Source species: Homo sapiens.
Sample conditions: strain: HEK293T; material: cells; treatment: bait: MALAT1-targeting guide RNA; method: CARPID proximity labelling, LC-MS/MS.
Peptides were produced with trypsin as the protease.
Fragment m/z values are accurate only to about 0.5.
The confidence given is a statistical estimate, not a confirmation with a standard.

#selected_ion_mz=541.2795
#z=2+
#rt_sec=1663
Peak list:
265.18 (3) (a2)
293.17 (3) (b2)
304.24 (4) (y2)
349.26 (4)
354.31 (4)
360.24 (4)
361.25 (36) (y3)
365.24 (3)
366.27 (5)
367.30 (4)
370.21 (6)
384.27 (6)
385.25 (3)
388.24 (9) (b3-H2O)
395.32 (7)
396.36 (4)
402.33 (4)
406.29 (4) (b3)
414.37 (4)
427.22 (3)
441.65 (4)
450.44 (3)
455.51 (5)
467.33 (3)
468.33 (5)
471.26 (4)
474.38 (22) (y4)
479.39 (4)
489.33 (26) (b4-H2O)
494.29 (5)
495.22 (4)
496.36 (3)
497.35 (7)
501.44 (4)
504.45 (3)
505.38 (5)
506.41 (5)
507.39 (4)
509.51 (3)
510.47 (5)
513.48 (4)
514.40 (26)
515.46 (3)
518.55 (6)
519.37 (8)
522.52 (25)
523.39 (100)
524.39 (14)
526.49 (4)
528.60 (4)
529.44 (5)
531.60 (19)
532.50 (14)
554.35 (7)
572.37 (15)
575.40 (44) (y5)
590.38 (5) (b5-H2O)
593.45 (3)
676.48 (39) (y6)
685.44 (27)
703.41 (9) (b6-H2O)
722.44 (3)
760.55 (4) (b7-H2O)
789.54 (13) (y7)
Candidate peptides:
1. EYLTTLGQ(+0.98)R [99%]
PTMs: deamidation on Q8
Elemental formula: C47H76N12O17
Explained intensity: 34%
Backbone bonds with an ion: 6 of 8
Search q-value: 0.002
Protein match: ATP-dependent RNA helicase DHX30 (DHX30, Q7L2E3)
Position in protein: 865-873
Neutral mass: 1080.544 Da